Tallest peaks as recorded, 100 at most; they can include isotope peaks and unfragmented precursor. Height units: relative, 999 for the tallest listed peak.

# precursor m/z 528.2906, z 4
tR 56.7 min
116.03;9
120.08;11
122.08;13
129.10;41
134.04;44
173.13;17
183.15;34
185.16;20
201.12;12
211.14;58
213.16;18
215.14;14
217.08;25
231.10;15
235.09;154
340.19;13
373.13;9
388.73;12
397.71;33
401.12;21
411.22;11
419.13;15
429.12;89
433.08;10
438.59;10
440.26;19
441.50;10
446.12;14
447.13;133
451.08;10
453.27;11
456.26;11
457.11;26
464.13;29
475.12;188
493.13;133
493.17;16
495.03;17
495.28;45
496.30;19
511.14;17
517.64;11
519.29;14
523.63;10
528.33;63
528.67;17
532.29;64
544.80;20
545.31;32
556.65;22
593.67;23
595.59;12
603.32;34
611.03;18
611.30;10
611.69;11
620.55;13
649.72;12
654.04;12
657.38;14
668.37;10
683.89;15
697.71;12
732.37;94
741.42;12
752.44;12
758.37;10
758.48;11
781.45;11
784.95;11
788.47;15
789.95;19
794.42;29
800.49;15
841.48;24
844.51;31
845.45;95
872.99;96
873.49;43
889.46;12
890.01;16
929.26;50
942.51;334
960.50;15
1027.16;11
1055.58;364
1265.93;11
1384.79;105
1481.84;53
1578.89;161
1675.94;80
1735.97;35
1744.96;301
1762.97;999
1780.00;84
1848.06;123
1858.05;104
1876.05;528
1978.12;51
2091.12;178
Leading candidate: [+42.0106]-MNRLFGKAKPKAPPPSLTD (near certain, 98%)
Monoisotopic mass: 2109.1405 Da | Matched intensity: 56% | Protein: Charged multivesicular body protein 5 (CHMP5, Q9NZZ3) | Protein's organism: Homo sapiens | Observed mass: 2109.133 Da | Residues the ladder does not order: M1-K7, P10-K11
Fragment ions:
1762.97,b16
1876.05,b17
1055.58,prec(2+)
1744.96,b16-18
1578.89,b14
235.09,y2
1848.06,a17
1384.79,b12
1858.05,b17-18
872.99,b16-18(2+)
1675.94,b15
1481.84,b13
134.04,y1
873.49,b16-18(2+) M+1
217.08,y2-18
544.80,b9(2+)
789.95,b14(2+)
173.13,internal-SL-28
683.89,b12-18(2+)
960.50,b8
215.14,internal-LT
657.38,b11(2+)
201.12,internal-SL
741.42,b13(2+)
889.46,b7
120.08,F immonium
611.30,y6-18
438.59,b11(3+)
116.03,y1-18

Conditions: Sample origin: Homo sapiens. These are peptides measured without any protease digest. The experiment used Orbitrap Fusion Lumos as its mass spectrometer.